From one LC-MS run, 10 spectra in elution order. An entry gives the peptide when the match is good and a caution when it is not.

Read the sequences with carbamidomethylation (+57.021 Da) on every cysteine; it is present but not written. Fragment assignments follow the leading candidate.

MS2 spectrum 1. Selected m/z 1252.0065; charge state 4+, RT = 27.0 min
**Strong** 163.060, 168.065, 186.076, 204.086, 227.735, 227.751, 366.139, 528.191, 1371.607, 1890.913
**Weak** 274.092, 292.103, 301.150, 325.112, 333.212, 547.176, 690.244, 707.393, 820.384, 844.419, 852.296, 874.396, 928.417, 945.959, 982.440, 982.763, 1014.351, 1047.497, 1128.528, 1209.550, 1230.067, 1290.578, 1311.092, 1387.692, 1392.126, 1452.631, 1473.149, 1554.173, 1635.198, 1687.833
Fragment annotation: y3 (333.21) | y7 (707.39) | b3 (301.15) | oxonium HexNAc-2H2O (168.07) | oxonium HexNAc-H2O (186.08) | oxonium HexNAc (204.09) | oxonium NeuAc-H2O (274.09) | oxonium NeuAc (292.10) | oxonium HexHexNAc (366.14) | oxonium Hex2HexNAc (528.19) | Y1^2 (844.42) | Y2^2 (945.96) | Y1 (1687.83) | Y2 (1890.91)
Top hit: SNVSYNISSTVSVK carrying about 3518 Da of N-glycan of unsettled composition, taking the precursor as the M+2 isotope peak
Assignment confidence: 90%
Neutral mass: 5003.997 Da

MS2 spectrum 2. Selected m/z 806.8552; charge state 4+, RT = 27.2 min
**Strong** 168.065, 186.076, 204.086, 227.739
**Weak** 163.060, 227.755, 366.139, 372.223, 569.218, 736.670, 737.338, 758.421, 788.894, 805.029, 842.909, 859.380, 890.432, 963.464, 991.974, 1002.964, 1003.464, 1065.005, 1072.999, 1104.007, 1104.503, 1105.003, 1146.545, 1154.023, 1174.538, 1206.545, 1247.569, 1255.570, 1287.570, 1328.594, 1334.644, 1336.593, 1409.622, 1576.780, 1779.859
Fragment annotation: y4 (372.22) | y7 (758.42) | y10 (1146.55) | y12 (1334.64) | oxonium HexNAc-2H2O (168.07) | oxonium HexNAc-H2O (186.08) | oxonium HexNAc (204.09) | oxonium HexHexNAc (366.14) | Y0^2 (788.89) | Y1^2 (890.43) | Y1+Fuc^2 (963.46) | Y2^2 (991.97) | Y2+Fuc^2 (1065.01) | Y3^2 (1073.00) | Y4^2 (1154.02) | Y0 (1576.78) | Y1 (1779.86)
Top hit: KN[Glycan:HexNAc5Hex3Fuc1]STLCDLCIGPAK
Assignment confidence: 90%
Modified residues: an N-glycan of composition HexNAc5Hex3Fuc1 on N2; Monoisotopic mass: 3223.3881 Da; Error: +1.1 ppm; Neutral mass: 3223.392 Da; Residues whose order the peaks leave open: K1-N2, S3-T4, L5-D7, L8-I10, G11-K14

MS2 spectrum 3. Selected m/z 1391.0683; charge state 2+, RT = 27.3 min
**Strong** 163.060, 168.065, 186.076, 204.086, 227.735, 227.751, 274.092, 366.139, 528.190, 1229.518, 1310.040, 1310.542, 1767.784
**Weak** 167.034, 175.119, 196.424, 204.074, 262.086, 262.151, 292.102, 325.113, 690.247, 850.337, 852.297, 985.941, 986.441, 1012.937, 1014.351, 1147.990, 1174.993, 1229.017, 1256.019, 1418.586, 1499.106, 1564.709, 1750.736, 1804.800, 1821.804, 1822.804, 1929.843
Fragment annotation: y1 (175.12) | y2 (262.15) | b2 (262.09) | b7 (850.34) | oxonium HexNAc-2H2O (168.07) | oxonium HexNAc-H2O (186.08) | oxonium HexNAc (204.09) | oxonium HexHexNAc (366.14) | oxonium Hex2HexNAc (528.19) | Y2^2 (985.94) | Y4^2 (1147.99) | Y5^2 (1229.02) | Y0 (1564.71) | Y1 (1767.78) | Y2^2 M+1 (986.44)
Top hit: TCNPETFPLNESR carrying about 1216 Da of N-glycan of unsettled composition
Assignment confidence: 90%
Neutral mass: 2780.122 Da

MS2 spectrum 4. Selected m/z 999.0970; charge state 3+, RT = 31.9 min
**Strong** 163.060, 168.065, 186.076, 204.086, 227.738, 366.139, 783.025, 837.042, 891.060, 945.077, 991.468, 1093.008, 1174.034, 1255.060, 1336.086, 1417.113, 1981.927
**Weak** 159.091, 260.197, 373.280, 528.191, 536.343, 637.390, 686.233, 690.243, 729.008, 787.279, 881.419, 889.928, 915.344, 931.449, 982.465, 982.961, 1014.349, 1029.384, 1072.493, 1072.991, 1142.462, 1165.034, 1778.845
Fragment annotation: y2 (260.20) | y3 (373.28) | y4 (536.34) | y5 (637.39) | b5 (686.23) | b6 (787.28) | b7 (915.34) | b8 (1029.38) | b9 (1142.46) | oxonium HexNAc-2H2O (168.07) | oxonium HexNAc-H2O (186.08) | oxonium HexNAc (204.09) | oxonium HexHexNAc (366.14) | oxonium Hex2HexNAc (528.19) | Y2^3 (729.01) | Y3^3 (783.03) | Y4^3 (837.04) | Y0^2 (889.93) | Y5^3 (891.06) | Y1^2 (991.47) | Y2^2 (1093.01) | Y3^2 (1174.03) | Y4^2 (1255.06) | Y5^2 (1336.09) | Y0 (1778.85) | Y1 (1981.93) | immonium W (159.09)
Top hit: WSCDHTQN[Glycan:HexNAc2Hex5]ITYLLK
Assignment confidence: 90%
Modified residues: an N-glycan of composition HexNAc2Hex5 on N8; Monoisotopic mass: 2994.2686 Da; Error: +0.2 ppm; Neutral mass: 2994.269 Da; Residues whose order the peaks leave open: W1-H5, L13-K14

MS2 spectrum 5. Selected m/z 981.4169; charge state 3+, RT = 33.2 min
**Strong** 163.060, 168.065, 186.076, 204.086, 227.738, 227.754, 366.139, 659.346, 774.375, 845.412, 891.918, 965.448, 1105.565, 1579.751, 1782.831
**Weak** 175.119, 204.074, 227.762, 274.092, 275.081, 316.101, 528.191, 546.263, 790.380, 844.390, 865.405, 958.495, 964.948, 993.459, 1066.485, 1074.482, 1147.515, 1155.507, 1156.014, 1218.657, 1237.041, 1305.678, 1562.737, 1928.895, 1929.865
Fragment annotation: y1 (175.12) | y4 (546.26) | y5 (659.35) | y6 (774.38) | y7 (845.41) | y8 (958.50) | y9 (1105.57) | y10 (1218.66) | y11 (1305.68) | b2 (275.08) | oxonium HexNAc-2H2O (168.07) | oxonium HexNAc-H2O (186.08) | oxonium HexNAc (204.09) | oxonium HexHexNAc (366.14) | oxonium Hex2HexNAc (528.19) | Y0^2 (790.38) | Y1^2 (891.92) | Y1+Fuc^2 (964.95) | Y2^2 (993.46) | Y2+Fuc^2 (1066.49) | Y3^2 (1074.48) | Y4^2 (1155.51) | Y0 (1579.75) | Y1 (1782.83) | Y1+Fuc (1928.90) | Y1+Fuc^2 M+1 (965.45) | Y4^2 M+1 (1156.01)
Top hit: NCSIFLADINQER with an N-glycan of about 1362 Da, composition not settled
Assignment confidence: 90%
Neutral mass: 2941.229 Da

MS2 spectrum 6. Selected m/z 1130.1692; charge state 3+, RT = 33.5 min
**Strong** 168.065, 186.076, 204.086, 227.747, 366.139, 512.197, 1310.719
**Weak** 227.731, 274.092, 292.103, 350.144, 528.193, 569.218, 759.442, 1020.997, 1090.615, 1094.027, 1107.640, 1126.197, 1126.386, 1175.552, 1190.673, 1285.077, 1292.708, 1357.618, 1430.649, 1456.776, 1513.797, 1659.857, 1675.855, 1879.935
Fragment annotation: nothing assigned
Top hit: unidentified
Neutral mass: 3387.486 Da

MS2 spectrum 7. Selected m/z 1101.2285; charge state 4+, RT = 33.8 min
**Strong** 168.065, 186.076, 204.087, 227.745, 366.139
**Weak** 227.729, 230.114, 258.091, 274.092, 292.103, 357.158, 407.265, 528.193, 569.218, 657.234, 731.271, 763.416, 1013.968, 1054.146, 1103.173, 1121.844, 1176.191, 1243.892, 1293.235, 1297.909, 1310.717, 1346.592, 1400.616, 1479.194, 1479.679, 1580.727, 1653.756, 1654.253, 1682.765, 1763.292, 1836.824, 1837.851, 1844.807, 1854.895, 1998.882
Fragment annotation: nothing assigned
Top hit: none found
Neutral mass: 4400.885 Da

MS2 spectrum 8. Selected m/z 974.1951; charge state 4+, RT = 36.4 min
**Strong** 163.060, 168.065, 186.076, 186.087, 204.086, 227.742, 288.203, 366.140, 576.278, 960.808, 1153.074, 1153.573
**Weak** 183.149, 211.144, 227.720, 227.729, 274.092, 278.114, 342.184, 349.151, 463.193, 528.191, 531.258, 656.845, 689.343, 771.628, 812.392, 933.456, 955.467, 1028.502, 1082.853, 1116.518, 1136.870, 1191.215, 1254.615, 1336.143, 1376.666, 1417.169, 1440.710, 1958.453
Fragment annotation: y2 (288.20) | b2 (186.09) | b3 (349.15) | b4 (463.19) | b5 (576.28) | b8 (933.46) | oxonium HexNAc-2H2O (168.07) | oxonium HexNAc-H2O (186.08) | oxonium HexNAc (204.09) | oxonium HexHexNAc (366.14) | oxonium Hex2HexNAc (528.19) | Y2^4 (771.63) | Y1^3 (960.81) | Y2^3 (1028.50) | Y1^2 (1440.71) | internal-LP-CO (183.15) | internal-LP (211.14) | internal-NY (278.11)
Top hit: ANYNLPIM[Oxidation]VTDSGKPPMTNITDLR plus an N-glycan near 1216 Da; its composition is open
Assignment confidence: 90%
Neutral mass: 3892.751 Da

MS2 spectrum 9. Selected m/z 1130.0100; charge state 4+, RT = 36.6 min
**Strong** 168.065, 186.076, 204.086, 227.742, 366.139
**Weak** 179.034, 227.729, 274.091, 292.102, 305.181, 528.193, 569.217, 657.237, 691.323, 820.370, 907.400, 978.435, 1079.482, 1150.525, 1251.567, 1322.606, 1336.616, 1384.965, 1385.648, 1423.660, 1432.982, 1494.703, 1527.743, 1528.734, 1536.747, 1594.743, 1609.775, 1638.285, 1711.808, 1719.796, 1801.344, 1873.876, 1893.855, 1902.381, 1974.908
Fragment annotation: y3 (305.18) | y6 (691.32) | y7 (820.37) | y8 (907.40) | y9 (978.44) | y10 (1079.48) | y11 (1150.53) | y12 (1251.57) | y13 (1322.61) | y14 (1423.66) | y15 (1494.70) | oxonium HexNAc-2H2O (168.07) | oxonium HexNAc-H2O (186.08) | oxonium HexNAc (204.09) | oxonium HexHexNAc (366.14) | oxonium Hex2HexNAc (528.19) | Y1^2 (1536.75) | Y1+Fuc^2 (1609.78) | Y2^2 (1638.29)
Top hit: LHPNVTLDGESLVATATATASEEQEGTK, glycosylated (about 1648 Da of glycan, composition uncertain)
Assignment confidence: 90%
Neutral mass: 4516.011 Da

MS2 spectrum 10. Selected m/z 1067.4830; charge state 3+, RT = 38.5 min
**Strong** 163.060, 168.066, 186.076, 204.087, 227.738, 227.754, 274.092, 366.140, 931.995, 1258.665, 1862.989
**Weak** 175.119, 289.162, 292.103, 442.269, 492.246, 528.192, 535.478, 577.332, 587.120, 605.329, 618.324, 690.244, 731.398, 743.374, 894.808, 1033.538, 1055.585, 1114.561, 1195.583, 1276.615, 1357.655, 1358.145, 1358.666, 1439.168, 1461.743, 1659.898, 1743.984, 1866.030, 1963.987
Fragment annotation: y1 (175.12) | y2 (289.16) | y5 (618.32) | y6 (731.40) | y9 (1055.59) | b5 (492.25) | b6 (605.33) | a6 (577.33) | oxonium HexNAc-2H2O (168.07) | oxonium HexNAc-H2O (186.08) | oxonium HexNAc (204.09) | oxonium HexHexNAc (366.14) | oxonium Hex2HexNAc (528.19) | Y3^3 (743.37) | Y1^2 (932.00) | Y2^2 (1033.54) | Y3^2 (1114.56) | Y4^2 (1195.58) | Y5^2 (1276.62) | Y0 (1659.90) | Y1 (1862.99) | internal-LNLT (442.27)
Top hit: LAYSGIPLNLTLDNR with an N-glycan of about 1541 Da, composition not settled
Assignment confidence: 90%
Neutral mass: 3199.427 Da

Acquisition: enzyme=trypsin. How were the ions fragmented? By HCD.